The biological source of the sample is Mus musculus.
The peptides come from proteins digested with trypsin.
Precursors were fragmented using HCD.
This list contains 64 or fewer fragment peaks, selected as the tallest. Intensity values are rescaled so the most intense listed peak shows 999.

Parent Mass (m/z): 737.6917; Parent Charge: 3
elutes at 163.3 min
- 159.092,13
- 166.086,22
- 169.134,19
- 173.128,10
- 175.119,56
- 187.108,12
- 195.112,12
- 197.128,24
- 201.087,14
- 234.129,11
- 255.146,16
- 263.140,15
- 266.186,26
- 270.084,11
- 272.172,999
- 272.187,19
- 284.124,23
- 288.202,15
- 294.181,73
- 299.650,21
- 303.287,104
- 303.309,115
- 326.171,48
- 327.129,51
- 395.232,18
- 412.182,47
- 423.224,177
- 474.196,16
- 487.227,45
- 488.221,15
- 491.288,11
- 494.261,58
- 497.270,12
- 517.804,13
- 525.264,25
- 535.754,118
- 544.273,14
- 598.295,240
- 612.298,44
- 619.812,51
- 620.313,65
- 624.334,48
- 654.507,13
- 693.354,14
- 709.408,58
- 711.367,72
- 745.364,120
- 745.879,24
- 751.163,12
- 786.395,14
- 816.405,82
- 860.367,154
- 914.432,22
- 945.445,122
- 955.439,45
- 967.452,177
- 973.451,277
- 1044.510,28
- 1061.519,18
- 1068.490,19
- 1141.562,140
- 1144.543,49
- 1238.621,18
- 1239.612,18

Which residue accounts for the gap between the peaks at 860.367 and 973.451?
The match is leucine or isoleucine (L/I): gap 113.084, residue mass 113.084.

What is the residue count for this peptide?
20 residues in total.

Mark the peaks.
175.119	y1 +R
272.172	y2 +P
598.295	y5 +PND
299.650	y5²⁺
745.364	y6 +F
816.405	y7 +A
945.445	y8 +E
1044.510	y9 +V
1141.562	y10 +P
1238.621	y11 +P
619.812	y11²⁺
612.298	b6
711.367	b7 +V
860.367	b8 +C(+45.99)
973.451	b9 +L
255.146	y2-NH3
693.354	b7-H2O
955.439	b9-H2O
169.134	internal PV-CO
195.112	internal PP
197.128	internal PV
201.087	internal EA
284.124	internal PGE
294.181	internal PPV
326.171	internal PVE
327.129	internal PND
412.182	internal PGEQ
423.224	internal PPVE
474.196	internal FPND
494.261	internal PPVEA
525.264	internal PGEQL
544.273	internal PVEAF
624.334	internal PGEQLV
620.313	y11²⁺ isotope

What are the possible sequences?
SPGEQLVC(+45.99)LPPVEAFPNDPR
Certainty: near certain, 99%
Also possible: none

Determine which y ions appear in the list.
y1, y2, y5, y6, y7, y8, y9, y10 and y11.

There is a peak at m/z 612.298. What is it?
The identity of the m/z 612.298 peak is b6: the first 6 residues (SPGEQL), charge 1+.

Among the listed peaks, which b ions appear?
b6, b7, b8 and b9.